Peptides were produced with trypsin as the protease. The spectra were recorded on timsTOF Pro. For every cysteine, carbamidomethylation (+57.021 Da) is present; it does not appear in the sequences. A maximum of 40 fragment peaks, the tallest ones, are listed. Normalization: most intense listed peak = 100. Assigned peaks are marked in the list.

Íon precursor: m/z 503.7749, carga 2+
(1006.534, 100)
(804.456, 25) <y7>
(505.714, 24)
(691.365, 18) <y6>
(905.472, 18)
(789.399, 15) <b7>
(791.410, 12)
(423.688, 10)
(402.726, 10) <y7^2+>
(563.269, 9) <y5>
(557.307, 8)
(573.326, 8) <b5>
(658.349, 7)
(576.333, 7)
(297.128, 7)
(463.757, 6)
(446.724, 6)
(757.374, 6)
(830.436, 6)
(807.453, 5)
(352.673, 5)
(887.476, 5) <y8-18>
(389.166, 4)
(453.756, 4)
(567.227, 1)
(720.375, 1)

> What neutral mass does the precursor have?
With 1.00728 as the proton mass, (m/z − 1.00728) × 2 = 1005.535 Da.

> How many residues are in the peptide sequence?
It contains 9 residues.

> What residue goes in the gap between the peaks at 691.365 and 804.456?
Subtraction gives 113.091, which matches the residue mass of leucine or isoleucine (L/I) (113.084).

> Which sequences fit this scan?
TTLKESEAK (secure)

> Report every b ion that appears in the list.
b5 and b7.

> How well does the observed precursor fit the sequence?
The calculated m/z comes out at 503.7744, for an error of +1.0 ppm.